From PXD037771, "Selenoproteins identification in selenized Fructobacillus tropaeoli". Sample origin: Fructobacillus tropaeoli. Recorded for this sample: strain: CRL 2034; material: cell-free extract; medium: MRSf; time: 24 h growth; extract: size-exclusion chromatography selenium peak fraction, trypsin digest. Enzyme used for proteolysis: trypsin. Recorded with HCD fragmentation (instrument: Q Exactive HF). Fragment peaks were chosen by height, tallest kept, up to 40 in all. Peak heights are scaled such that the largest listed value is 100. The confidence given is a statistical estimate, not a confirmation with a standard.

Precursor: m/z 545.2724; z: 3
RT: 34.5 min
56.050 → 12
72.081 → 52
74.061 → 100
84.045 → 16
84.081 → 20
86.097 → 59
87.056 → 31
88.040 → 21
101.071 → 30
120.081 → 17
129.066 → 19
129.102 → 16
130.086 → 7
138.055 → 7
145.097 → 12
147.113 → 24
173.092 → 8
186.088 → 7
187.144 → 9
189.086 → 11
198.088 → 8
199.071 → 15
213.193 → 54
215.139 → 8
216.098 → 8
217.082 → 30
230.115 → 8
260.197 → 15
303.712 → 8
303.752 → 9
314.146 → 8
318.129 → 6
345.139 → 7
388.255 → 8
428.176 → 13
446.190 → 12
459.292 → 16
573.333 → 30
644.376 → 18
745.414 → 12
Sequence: AGTDTLNTDTANAQLK (prob. 0.99)
Intensity explained: 79%
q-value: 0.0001
From protein: Exopolysaccharide export protein/domain GumC/Wzc1 (GumC) (R53137_KAKDMLNK_00104, A0ABN9YNG7)
Species: Fructobacillus tropaeoli
Measured neutral mass: 1632.795 Da
Order not shown by the fragments: A1-G2, L6-D9
Assigned peaks: y1 (147.11), y1²⁺ (74.06), y2 (260.20), y3 (388.26), y4 (459.29), y5 (573.33), y6 (644.38), y7 (745.41), b2 (129.07), b3 (230.12), b4 (345.14), b5 (446.19), y1-H2O (129.10), y1-NH3 (130.09), b5-H2O (428.18), a2 (101.07), int(TA-CO) (145.10), int(TA) (173.09), int(AN) (186.09), int(TL-CO) (187.14), int(TD-CO) (189.09), int(NT-H2O) (198.09), int(TD-H2O) (199.07), int(TL) (215.14), int(NT) (216.10), int(TD) (217.08), int(NAQ) (314.15), int(TDT) (318.13), imm Q-NH3 (84.05), imm K-NH3 (84.08), imm L/I (86.10), imm N (87.06), imm D (88.04)